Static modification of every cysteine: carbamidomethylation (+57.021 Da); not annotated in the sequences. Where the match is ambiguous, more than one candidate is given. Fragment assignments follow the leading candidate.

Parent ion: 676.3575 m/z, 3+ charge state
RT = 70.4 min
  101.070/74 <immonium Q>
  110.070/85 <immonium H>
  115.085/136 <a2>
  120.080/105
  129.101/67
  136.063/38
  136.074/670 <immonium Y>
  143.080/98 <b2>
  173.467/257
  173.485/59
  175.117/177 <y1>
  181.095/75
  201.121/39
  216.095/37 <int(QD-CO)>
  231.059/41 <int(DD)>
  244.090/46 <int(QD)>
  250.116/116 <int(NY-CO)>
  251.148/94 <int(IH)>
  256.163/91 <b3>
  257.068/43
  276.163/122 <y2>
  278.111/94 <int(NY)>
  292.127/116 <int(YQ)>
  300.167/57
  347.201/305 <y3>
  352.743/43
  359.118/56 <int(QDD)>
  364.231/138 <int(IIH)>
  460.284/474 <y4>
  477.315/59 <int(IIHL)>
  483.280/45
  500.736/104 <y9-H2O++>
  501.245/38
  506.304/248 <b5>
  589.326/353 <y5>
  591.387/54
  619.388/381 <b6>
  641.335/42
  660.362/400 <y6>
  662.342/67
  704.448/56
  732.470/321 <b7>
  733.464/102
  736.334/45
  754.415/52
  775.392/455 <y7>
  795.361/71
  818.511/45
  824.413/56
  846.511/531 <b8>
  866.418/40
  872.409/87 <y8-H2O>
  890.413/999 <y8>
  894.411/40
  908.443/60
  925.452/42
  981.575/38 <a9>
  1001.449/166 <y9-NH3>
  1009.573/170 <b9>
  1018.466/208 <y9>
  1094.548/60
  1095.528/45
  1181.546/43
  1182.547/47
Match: AAIIHLINYQDDAELATR
Conf.: 0.99
PTMs: none
Theoretical neutral mass: 2026.0484 Da
Precursor mass error: +1.1 ppm
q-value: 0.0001

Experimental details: Sample: Labeo rohita. Proteomic comparison of intestine tissue of Labeo rohita (rohu) infected with Aeromonas hydrophila versus PBS-injected controls, sampled 48 hours after challenge. Label-free discovery proteomics on four pooled samples per group, with targeted SRM validation. SDS lysis, FASP trypsin digestion, C18 tip cleanup; 1 ug peptides on Easy-nLC 1200 with Orbitrap Fusion, 120 min gradient, DDA, label-free quantification. Experimental condition: material: intestine tissue; treatment: vehicle (PBS injection); time: 48 hours post infection. Proteins were subjected to digestion with trypsin. Fragmentation by HCD; spectra measured on Orbitrap Fusion.